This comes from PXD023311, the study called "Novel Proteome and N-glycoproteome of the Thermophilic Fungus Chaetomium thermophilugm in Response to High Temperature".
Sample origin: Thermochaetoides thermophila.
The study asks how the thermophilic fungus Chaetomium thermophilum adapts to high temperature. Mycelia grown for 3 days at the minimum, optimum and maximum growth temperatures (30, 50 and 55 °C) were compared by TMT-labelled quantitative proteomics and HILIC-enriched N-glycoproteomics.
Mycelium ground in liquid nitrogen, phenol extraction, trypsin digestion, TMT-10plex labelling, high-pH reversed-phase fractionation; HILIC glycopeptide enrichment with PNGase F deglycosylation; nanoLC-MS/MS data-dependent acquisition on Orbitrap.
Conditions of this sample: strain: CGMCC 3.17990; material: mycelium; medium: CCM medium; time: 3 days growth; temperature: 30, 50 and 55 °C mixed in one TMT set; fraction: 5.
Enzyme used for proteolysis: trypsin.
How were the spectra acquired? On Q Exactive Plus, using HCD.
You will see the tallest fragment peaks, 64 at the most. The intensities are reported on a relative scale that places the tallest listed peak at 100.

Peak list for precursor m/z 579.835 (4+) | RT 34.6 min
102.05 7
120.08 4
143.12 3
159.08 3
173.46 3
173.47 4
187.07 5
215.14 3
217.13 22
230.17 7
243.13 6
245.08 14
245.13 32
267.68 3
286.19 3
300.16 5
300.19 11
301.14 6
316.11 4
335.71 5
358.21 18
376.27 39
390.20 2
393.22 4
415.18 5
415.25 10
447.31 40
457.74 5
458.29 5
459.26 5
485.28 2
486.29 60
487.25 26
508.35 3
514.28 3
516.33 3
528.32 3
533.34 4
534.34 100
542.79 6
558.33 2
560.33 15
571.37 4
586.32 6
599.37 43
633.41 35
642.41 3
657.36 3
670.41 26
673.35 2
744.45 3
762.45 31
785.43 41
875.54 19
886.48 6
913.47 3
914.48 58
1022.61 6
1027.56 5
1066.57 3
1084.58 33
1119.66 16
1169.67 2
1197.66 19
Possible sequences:
  [TMT6plex]-GQALADELGIPFLEVSAK[TMT6plex]	99%
Mods: a TMT 6/10/11-plex tag on the N-terminus and a TMT 6/10/11-plex tag on K18 | Chemical formula: C100[13C]8H176N22[15N]2O31 | Theoretical neutral mass: 2315.3142 Da | Intensity explained: 91% | Bonds covered: 16 of 17 | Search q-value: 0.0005 | From protein: GTP-binding protein (CTHT_0032610, G0S584) | Location: 106-123 | Protein's organism: Chaetomium thermophilum | Precursor neutral mass: 2315.311 Da | Stretches of unproven order: G1-Q2
Peak assignments: 376.27 is y1, 447.31 is y2, 534.34 is y3, 267.68 is y3++, 633.41 is y4, 762.45 is y5, 875.54 is y6, 1022.61 is y7, 1119.66 is y8, 560.33 is y8++, 415.25 is b2, 486.29 is b3, 599.37 is b4, 670.41 is b5, 785.43 is b6, 914.48 is b7, 1027.56 is b8, 1084.58 is b9, 1197.66 is b10, 516.33 is y3-H2O, 1066.57 is b9-H2O, 458.29 is a3, 571.37 is a4, 642.41 is a5, 886.48 is a7, 1169.67 is a10, 159.08 is internal SA, 187.07 is internal AD, 215.14 is internal EL-CO, 217.13 is internal PF-CO, 243.13 is internal EL, 245.08 is internal DE, 245.13 is internal PF, 300.16 is internal LAD, 316.11 is internal ADE, 358.21 is internal IPF, 390.20 is internal FLE, 415.18 is internal DELG, 487.25 is internal PFLE, 586.32 is internal PFLEV, 673.35 is internal PFLEVS, 102.05 is Imm-E, 120.08 is Imm-F, 230.17 is intact tag